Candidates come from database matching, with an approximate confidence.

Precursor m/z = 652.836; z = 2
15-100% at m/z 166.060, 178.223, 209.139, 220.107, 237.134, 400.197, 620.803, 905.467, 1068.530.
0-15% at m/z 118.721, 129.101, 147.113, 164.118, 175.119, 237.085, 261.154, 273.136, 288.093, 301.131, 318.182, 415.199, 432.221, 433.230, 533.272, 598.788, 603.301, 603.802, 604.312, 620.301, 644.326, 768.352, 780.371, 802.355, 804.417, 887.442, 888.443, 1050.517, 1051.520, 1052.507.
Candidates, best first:
* VHYTGTLTNGNK, 99%
Modified residues: none; Elemental formula: C56H89N17O19; Theoretical neutral mass: 1303.6521 Da; From protein: Uncharacterized protein (I4F81_009915, A0ACC3CC75)
Fragment assignments:
129.101: y(1)-H2O
147.113: y(1)
209.139: a(2)
237.134: b(2)
261.154: y(2)
273.136: internal HY-CO
301.131: internal HY
318.182: y(3)
400.197: b(3)
415.199: y(4)-NH3
432.221: y(4)
533.272: y(5)
603.301: y(11)++
603.802: y(11)++ M+1
644.326: precursor-NH3++
804.417: y(8)
887.442: y(9)-H2O
888.443: y(9)-NH3
905.467: y(9)
1050.517: y(10)-H2O
1051.520: y(10)-NH3
1068.530: y(10)

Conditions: Sample from Pyropia haitanensis. Freeze-dried thalli lysed in SDT buffer, acetone-precipitated, trypsin-digested, desalted; peptides fractionated and analysed by nano-LC (Easy-nLC 1200, PepMap C18) MS/MS on an Orbitrap Fusion Lumos; label-free quantification. Sample details: material: thalli; treatment: hydrated (control). The enzyme used for digestion was trypsin. The spectra come from Orbitrap Fusion Lumos, and fragmentation was by HCD.